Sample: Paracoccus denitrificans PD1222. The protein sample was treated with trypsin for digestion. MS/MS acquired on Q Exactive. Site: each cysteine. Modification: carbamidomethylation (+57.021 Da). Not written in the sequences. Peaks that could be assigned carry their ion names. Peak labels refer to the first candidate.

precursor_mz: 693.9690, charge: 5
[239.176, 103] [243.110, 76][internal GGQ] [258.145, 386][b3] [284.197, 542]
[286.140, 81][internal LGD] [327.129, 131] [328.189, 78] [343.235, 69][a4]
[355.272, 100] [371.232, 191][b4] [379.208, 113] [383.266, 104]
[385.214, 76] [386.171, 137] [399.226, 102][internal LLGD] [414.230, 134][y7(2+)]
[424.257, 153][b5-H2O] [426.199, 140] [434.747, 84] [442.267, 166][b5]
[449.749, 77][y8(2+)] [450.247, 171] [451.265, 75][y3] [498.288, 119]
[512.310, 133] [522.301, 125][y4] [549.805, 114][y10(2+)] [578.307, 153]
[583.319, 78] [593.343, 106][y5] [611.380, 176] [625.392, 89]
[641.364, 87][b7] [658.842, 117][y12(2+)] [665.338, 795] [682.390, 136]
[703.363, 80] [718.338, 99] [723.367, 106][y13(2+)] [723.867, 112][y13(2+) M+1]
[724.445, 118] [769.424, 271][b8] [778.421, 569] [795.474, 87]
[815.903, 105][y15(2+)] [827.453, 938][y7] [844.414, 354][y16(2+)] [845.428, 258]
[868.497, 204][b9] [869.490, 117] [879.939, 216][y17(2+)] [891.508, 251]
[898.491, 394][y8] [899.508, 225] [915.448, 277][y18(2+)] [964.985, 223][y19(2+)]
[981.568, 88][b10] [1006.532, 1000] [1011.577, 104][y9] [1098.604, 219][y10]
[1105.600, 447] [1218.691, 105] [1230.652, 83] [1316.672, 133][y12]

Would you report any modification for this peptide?
No, none to report.

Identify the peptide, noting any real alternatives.
#1 SVALAAQQVLLGDATVVAAGGQESMSLAPHAAYIR 99%
Apparently also in the isolation window: VALVDLLSQAGFR (2+), giving 284.197 b3, 379.208 y3, 383.266 b4, 450.247 y4, 578.307 y5, 611.380 b6, 665.338 y6, 778.421 y7, 891.508 y8, 1006.532 y9, 1105.600 y10, 1218.691 y11